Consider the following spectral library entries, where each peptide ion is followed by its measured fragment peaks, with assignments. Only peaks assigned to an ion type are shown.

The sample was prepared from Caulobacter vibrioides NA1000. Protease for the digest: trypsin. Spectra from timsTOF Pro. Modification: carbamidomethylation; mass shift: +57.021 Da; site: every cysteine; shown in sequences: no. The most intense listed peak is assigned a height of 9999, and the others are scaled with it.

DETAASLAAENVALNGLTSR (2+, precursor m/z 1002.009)
244.128/1104 [int TAA] 363.203/2694 [y3] 399.151/2660 [b4-H2O] 417.160/1740 [b4] 460.203/2291 [a5] 488.202/9948 [b5] 533.303/6807 [y5] 557.222/4451 [b6-H2O] 575.229/6321 [b6] 647.341/6406 [y6]
658.354/1439 [y13++] 670.303/9247 [b7-H2O] 741.340/4248 [b8-H2O] 759.358/6055 [b8] 760.432/4683 [y7] 812.379/2175 [b9-H2O] 831.468/7495 [y8] 930.542/1940 [y9] 959.430/2542 [b10] 1044.581/5722 [y10]
1172.541/3144 [b12] 1173.618/2677 [y11] 1315.695/9999 [y13]
Reliability: 99%

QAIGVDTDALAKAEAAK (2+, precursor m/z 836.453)
296.160/5446 [b3-NH3] 313.181/2591 [b3] 370.207/2639 [b4] 385.209/1331 [int IGVD] 400.222/1428 [y4-H2O] 451.267/1597 [b5-H2O] 452.253/1477 [b5-NH3] 469.279/1114 [b5] 471.258/4406 [y5-H2O] 617.367/2299 [y6]
680.350/1549 [y14++] 685.345/1211 [b7] 688.398/9999 [y7] 772.432/7625 [y16++] 871.416/3002 [b9] 987.543/3317 [y10] 1037.530/1815 [b11-H2O] 1302.706/1428 [y13]
Reliability: 98%

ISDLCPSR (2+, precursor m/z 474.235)
298.139/935 [b3-H2O] 316.149/568 [b3] 342.177/684 [y3-NH3] 359.207/3481 [y3] 519.233/2863 [y4] 632.319/5288 [y5] 747.343/7411 [y6] 834.375/9999 [y7]
Reliability: 99%

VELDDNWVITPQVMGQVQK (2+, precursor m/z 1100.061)
342.201/1161 [b3] 374.238/2728 [y3] 416.157/958 [int DNW] 554.249/740 [b5-H2O] 559.328/3322 [y5] 572.257/1262 [b5] 669.279/2133 [b6-NH3] 690.353/4062 [y6] 789.423/2234 [y7] 844.377/740 [a7]
855.349/1814 [b7-NH3] 872.387/1640 [b7] 971.447/3847 [b8] 1014.542/4687 [y9] 1067.489/842 [b9-NH3] 1084.531/943 [b9] 1115.592/9999 [y10] 1168.572/1190 [b10-NH3] 1228.669/1016 [y11]
Reliability: 99%

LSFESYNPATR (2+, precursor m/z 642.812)
249.126/496 [int FE-CO] 259.141/400 [y2-NH3] 277.119/1221 [int FE] 330.182/1612 [b3-H2O] 347.206/413 [y3] 364.150/2541 [int SFE] 427.231/691 [y4-NH3] 444.258/6547 [y4] 449.241/837 [a4] 459.229/350 [b4-H2O]
469.215/392 [y8++] 477.237/1616 [b4] 533.753/1562 [y9-H2O++] 546.258/879 [b5-H2O] 558.299/3112 [y5] 564.272/792 [b5] 633.812/579 [p-H2O++] 721.361/5380 [y6] 790.388/659 [y7-H2O] 808.397/9999 [y7]
937.439/6987 [y8] 1084.511/3796 [y9] 1171.547/3112 [y10] 1284.623/2254 [p]
Reliability: 99%